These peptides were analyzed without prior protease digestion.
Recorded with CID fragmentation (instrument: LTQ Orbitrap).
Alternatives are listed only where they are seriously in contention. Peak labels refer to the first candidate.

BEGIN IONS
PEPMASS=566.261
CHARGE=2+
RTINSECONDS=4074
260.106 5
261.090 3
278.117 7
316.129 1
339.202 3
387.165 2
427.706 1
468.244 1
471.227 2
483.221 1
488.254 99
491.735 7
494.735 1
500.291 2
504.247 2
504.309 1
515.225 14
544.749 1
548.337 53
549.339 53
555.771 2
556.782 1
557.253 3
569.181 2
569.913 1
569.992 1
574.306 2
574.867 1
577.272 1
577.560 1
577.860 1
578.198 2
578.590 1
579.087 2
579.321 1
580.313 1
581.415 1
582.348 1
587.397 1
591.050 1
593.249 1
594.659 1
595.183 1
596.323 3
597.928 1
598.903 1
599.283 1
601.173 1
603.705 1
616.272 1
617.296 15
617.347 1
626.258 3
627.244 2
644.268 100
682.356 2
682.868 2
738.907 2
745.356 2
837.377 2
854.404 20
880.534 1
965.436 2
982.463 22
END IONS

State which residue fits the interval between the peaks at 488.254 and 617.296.
Subtraction gives 129.042, which matches the residue mass of glutamate (E) (129.043).

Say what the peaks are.
278.117 → y2 +QM
488.254 → y4 +PI
617.296 → y5 +E
745.356 → y6 +Q
316.129 → b2 +WE
387.165 → b3 +A
515.225 → b4 +Q
644.268 → b5 +E
854.404 → b7 +PI
982.463 → b8 +Q
260.106 → y2-H2O
261.090 → y2-NH3
471.227 → y4-NH3
599.283 → y5-H2O
626.258 → b5-H2O
627.244 → b5-NH3
837.377 → b7-NH3
965.436 → b8-NH3
616.272 → a5
557.253 → precursor-H2O^2+
339.202 → int PIQ
468.244 → int QEPI

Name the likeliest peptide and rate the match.
1. WEAQEPIQM	0.99